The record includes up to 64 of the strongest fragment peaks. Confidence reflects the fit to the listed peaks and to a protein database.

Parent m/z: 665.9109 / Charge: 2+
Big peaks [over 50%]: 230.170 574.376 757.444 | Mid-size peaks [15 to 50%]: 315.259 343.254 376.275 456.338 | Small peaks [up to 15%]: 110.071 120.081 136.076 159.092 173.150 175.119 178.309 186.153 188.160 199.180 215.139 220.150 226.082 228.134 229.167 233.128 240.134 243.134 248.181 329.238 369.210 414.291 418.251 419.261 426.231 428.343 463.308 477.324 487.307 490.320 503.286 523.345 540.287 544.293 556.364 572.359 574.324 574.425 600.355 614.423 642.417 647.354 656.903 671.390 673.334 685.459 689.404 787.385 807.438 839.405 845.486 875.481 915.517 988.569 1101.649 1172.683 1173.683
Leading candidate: [+229.1629]-LLWDPTK[+229.1629], probability 0.99
Modified residues: a TMT 6/10/11-plex tag on the N-terminus and a TMT 6/10/11-plex tag on K7
Calculated mass: 1329.8062 Da
Mass error: +0.8 ppm
Explained intensity: 71%
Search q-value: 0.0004
Observed mass: 1329.807 Da
Cleavage: one end was not made by the enzyme
Stretches of unproven order: none
Explained peaks: immonium W at 159.09; cleaved tag at 230.17; a1 at 315.26; b1 at 343.25; y1 at 376.28; a2 at 428.34; b2 at 456.34; y2 at 477.32; y3-H2O at 556.36; y3 at 574.38; a3 at 614.42; b3 at 642.42; parent-H2O^2 at 656.90; y4-H2O at 671.39; y4 at 689.40; b4 at 757.44; y5 at 875.48; y6 at 988.57

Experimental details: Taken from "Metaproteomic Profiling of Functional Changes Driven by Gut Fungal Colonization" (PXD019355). Taxon: Mus musculus. Digestion of the proteins employed trypsin. Peptides were fragmented with HCD and the spectra were recorded on Orbitrap Fusion Lumos.